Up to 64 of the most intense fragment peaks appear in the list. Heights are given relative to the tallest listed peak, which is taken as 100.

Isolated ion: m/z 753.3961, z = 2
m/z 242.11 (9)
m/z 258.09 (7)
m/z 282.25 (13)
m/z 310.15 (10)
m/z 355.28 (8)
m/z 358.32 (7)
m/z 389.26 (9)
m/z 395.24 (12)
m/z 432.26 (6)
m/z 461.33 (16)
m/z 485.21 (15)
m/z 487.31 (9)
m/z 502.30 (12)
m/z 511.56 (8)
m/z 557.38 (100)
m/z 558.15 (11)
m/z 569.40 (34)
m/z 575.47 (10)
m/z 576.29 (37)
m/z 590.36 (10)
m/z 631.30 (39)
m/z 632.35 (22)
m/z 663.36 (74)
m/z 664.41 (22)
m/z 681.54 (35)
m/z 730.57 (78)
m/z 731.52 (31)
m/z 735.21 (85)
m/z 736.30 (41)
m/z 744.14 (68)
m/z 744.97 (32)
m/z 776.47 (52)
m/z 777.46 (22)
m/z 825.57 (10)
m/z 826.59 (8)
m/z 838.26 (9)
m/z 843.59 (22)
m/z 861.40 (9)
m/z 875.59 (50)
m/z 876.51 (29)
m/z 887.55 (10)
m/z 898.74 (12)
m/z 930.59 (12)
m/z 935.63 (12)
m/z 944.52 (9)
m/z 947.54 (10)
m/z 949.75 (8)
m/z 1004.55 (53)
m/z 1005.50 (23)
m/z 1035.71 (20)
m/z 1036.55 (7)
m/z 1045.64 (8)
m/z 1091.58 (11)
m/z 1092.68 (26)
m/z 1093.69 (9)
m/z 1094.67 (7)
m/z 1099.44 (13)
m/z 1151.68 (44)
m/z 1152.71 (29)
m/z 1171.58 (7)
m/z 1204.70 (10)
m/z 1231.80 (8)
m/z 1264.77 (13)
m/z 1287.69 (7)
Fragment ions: y4 (461.33), y5 +D (576.29), y6 +S (663.36), y7 +L (776.47), y8 +V (875.59), y9 +E (1004.55), y10 +F (1151.68), y11 +I (1264.77), y12^2+ +P (681.54), b2 +[Carbamidomethyl]-SP (242.11), b3 +I (355.28), b4 +F (502.30), b5 +E (631.30), b6 +V (730.57), b7 +L (843.59), b8 +S (930.59), b9 +D (1045.64), b11 +DA (1231.80), y2-NH3 (258.09), b7-H2O (825.57), parent-H2O^2+ (744.14), y6 isotope (664.41), b6 isotope (731.52), y7 isotope (777.46), y8 isotope (876.51), y9 isotope (1005.50), y10 isotope (1152.71)
Proposed peptide: [Carbamidomethyl]-SPIFEVLSDDAKK
How sure: 80%
Close rivals: anything else, 20%
Precursor neutral mass: 1504.778 Da

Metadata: Sample: Saccharomyces cerevisiae. The sample: material: Snf2-GFP affinity purification; extract: GFP nanobody pull-down, in-gel trypsin digest. Digested with trypsin. Data were collected on Orbitrap Fusion. Fragment tolerance: 0.5 m/z.